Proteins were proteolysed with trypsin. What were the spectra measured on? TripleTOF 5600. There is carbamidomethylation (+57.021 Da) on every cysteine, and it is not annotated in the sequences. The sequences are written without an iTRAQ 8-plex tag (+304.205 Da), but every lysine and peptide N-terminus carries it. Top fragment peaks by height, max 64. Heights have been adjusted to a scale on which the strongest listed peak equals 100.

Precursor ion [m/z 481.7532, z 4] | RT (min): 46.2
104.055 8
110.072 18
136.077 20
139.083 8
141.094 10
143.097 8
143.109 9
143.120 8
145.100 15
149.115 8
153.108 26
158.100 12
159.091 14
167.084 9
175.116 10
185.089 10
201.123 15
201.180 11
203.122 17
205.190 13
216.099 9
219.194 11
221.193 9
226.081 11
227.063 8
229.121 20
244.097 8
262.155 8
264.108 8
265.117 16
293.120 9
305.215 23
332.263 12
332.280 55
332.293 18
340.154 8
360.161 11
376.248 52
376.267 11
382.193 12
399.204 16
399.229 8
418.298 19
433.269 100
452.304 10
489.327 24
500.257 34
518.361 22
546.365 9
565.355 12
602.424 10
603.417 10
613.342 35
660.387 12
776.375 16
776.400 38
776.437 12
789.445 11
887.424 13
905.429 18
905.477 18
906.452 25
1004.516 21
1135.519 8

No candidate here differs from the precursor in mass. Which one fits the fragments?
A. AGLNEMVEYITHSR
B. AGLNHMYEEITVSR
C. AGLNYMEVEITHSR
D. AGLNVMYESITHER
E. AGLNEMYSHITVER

Option: A; peptide: AGLNEMVEYITHSR.

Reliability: 0.99
Fragment ions:
* 175.12 = y(1)
* 262.16 = y(2)
* 399.20 = y(3)
* 500.26 = y(4)
* 613.34 = y(5)
* 776.40 = y(6)
* 1004.52 = y(8)
* 376.25 = b(1)
* 433.27 = b(2)
* 546.37 = b(3)
* 660.39 = b(4)
* 789.45 = b(5)
* 887.42 = y(7)-H2O
* 518.36 = a(3)
* 104.06 = imm(M)
* 110.07 = imm(H)
* 136.08 = imm(Y)